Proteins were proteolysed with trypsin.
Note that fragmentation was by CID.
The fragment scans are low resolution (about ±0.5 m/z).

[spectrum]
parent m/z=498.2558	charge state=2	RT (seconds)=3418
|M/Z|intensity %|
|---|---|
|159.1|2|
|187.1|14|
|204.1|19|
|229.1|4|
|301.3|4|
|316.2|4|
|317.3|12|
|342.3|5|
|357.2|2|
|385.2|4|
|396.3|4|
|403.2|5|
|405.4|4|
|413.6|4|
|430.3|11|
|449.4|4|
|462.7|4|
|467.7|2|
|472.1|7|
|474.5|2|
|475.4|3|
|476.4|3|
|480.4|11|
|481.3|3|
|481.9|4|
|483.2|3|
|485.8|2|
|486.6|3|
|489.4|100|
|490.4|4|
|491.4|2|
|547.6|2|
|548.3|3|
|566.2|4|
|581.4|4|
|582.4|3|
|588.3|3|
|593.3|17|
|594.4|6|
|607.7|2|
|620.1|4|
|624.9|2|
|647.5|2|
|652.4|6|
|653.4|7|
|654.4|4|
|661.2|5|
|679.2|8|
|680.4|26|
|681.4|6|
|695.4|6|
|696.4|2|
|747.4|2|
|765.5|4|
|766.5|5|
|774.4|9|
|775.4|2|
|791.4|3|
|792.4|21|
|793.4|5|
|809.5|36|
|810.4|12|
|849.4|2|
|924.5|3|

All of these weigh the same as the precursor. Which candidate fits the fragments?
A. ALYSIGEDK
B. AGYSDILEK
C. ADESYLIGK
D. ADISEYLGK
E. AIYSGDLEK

C, ADESYLIGK.

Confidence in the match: 0.99
Ion assignments: prec-H2O²⁺ at 489.4, y7 at 809.5, y6 at 680.4, b7 at 792.4, y2 at 204.1, y5 at 593.3, b2 at 187.1, y7 13C at 810.4, y3 at 317.3, y4 at 430.3, b7-H2O at 774.4, b6 at 679.2, y5 13C at 594.4, y6 13C at 681.4, b7 13C at 793.4, b4 at 403.2, b6-H2O at 661.2, b4-H2O at 385.2, b3 at 316.2, b5 at 566.2, y8 at 924.5, y7-H2O at 791.4, b7-H2O 13C at 775.4, b8 at 849.4, a2 at 159.1